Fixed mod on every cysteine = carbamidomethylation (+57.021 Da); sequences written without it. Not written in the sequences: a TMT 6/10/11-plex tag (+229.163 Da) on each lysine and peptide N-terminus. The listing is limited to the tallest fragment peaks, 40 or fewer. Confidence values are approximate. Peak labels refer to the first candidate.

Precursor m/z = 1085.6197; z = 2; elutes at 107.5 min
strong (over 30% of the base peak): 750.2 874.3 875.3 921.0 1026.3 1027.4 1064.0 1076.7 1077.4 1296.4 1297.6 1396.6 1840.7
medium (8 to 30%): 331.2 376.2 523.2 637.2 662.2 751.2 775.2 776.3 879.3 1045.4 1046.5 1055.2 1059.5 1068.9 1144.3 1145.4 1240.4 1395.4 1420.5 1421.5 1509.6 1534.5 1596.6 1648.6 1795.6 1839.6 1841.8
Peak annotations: 376.2 -> y1+ | 523.2 -> y2+ | 637.2 -> y3+ | 750.2 -> y4+ | 879.3 -> y5+ | 1026.3 -> y6+ | 1296.4 -> y9+ | 1395.4 -> y10+ | 1839.6 -> y14+ | 921.0 -> y14++ | 331.2 -> b1+ | 662.2 -> b4+ | 775.2 -> b5+ | 874.3 -> b6+ | 1045.4 -> b8+ | 1144.3 -> b9+ | 1420.5 -> b11+ | 1027.4 -> b8-H2O+ | 1076.7 -> prec-H2O++ | 1077.4 -> prec-NH3++ | 751.2 -> y4+ M+1 | 776.3 -> b5+ M+1
Assignment: TPFSLVGNVFELNFK
Certainty: high
Elemental formula: C98[13C]8H162N20[15N]2O26
Theoretical neutral mass: 2169.2240 Da
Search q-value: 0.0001
From protein: Dolichyl-diphosphooligosaccharide--protein glycosyltransferase subunit 2 (Rpn2, Q9DBG6)
Position in protein: 323-337
Precursor neutral mass: 2169.225 Da

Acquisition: Species: Mus musculus. Proteins were proteolysed with trypsin. Which fragmentation method? CID. MS2 resolution: low (0.5 m/z tolerance).